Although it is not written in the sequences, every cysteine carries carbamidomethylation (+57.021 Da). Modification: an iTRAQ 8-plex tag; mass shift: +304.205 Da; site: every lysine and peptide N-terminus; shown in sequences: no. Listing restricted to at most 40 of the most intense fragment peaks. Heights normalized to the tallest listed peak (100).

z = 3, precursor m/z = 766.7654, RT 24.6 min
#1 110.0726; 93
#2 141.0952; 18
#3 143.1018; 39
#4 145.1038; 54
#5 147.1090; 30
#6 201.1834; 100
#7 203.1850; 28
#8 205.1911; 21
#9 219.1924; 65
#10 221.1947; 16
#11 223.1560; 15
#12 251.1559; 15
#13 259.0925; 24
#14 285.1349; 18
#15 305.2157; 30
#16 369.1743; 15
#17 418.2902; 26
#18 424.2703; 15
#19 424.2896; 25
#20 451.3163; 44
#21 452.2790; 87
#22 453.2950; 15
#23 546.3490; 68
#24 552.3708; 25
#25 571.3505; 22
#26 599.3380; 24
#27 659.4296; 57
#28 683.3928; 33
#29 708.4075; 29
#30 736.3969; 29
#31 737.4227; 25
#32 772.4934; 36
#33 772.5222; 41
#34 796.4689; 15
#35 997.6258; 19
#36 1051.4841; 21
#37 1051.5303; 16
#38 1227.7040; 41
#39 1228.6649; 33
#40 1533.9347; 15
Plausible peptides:
  IQLIPQHLPEGDDSK (confidence 0.99)
Theoretical neutral mass: 2297.2841 Da
Error: -4.2 ppm
Share of listed intensity explained: 36%
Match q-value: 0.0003
Observed mass: 2297.274 Da
Order not fixed by the main ion series: P5-Q6, H7-L8, P9-E10, G11-S14
Interpreted peaks:
#1 110.0726; 93 = imm. H
#2 141.0952; 18 = unknown
#3 143.1018; 39 = unknown
#4 145.1038; 54 = unknown
#5 147.1090; 30 = unknown
#6 201.1834; 100 = unknown
#7 203.1850; 28 = unknown
#8 205.1911; 21 = unknown
#9 219.1924; 65 = unknown
#10 221.1947; 16 = unknown
#11 223.1560; 15 = unknown
#12 251.1559; 15 = unknown
#13 259.0925; 24 = unknown
#14 285.1349; 18 = unknown
#15 305.2157; 30 = unknown
#16 369.1743; 15 = unknown
#17 418.2902; 26 = b1
#18 424.2703; 15 = unknown
#19 424.2896; 25 = unknown
#20 451.3163; 44 = y1
#21 452.2790; 87 = int(QLIP)
#22 453.2950; 15 = unknown
#23 546.3490; 68 = b2
#24 552.3708; 25 = unknown
#25 571.3505; 22 = unknown
#26 599.3380; 24 = unknown
#27 659.4296; 57 = b3
#28 683.3928; 33 = unknown
#29 708.4075; 29 = unknown
#30 736.3969; 29 = unknown
#31 737.4227; 25 = b10++
#32 772.4934; 36 = unknown
#33 772.5222; 41 = b4
#34 796.4689; 15 = unknown
#35 997.6258; 19 = b6
#36 1051.4841; 21 = unknown
#37 1051.5303; 16 = y7
#38 1227.7040; 41 = unknown
#39 1228.6649; 33 = unknown
#40 1533.9347; 15 = unknown

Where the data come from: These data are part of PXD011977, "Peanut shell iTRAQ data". Organism(s): Arachis hypogaea. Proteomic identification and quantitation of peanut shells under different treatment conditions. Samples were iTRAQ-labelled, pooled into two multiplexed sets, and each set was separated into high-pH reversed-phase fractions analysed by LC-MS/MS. Conditions of this sample: run type: fraction series; material: shell; extract: high-pH reversed-phase peptide fraction; itraq channels: mixed treatment conditions. Proteins were subjected to digestion with trypsin. Recorded on TripleTOF 5600.